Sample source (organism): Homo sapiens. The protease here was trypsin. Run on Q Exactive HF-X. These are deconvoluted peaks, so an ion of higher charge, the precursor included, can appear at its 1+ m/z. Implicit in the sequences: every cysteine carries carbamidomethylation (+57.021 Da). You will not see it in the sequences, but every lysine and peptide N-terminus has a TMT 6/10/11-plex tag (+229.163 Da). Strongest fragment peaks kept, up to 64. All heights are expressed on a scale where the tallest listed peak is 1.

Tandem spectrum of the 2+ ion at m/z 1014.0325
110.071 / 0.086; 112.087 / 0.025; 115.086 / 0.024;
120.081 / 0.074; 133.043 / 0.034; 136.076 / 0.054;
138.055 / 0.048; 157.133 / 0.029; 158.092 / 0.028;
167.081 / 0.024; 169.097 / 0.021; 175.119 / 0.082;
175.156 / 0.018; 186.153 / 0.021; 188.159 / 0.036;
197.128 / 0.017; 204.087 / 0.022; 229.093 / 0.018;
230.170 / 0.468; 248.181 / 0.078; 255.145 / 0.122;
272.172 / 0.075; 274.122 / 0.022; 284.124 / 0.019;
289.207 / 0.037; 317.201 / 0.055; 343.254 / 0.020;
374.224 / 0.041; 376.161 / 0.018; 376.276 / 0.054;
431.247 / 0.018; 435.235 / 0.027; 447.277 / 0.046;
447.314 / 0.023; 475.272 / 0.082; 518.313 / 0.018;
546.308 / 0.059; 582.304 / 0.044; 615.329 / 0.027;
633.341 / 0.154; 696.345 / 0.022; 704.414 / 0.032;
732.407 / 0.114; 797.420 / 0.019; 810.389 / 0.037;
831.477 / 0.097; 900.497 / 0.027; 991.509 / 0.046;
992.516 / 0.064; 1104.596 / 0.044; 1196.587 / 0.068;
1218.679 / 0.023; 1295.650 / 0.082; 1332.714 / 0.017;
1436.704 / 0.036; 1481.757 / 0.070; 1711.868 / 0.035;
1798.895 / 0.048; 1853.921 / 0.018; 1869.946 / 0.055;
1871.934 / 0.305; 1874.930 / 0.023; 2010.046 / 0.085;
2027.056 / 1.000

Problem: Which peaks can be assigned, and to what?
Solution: 175.119 (y1), 272.172 (y2), 435.235 (y3), 582.304 (y4), 696.345 (y5), 810.389 (y6), 1196.587 (y9), 1295.650 (y10), 1481.757 (y12), 317.201 (b1), 374.224 (b2), 475.272 (b3), 546.308 (b4), 633.341 (b5), 732.407 (b6), 831.477 (b7), 991.509 (b8), 1104.596 (b9), 158.092 (y1-NH3), 255.145 (y2-NH3), 615.329 (b5-H2O), 289.207 (a1), 447.277 (a3), 518.313 (a4), 704.414 (a6), 2027.056 (prec), 376.161 (int(NNF)), 112.087 (imm. R-NH3), 120.081 (imm. F), 133.043 (imm. C(cam)), 136.076 (imm. Y), 230.170 (cleaved tag)

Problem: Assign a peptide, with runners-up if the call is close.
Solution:
  SGTASVVCLLNNFYPR [high]

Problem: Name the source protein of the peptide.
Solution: Immunoglobulin kappa constant (IGKC, P01834), residues 20 to 35; number of other genes with the same peptide: 1.

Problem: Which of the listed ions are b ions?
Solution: b1, b2, b3, b4, b5, b6, b7, b8 and b9.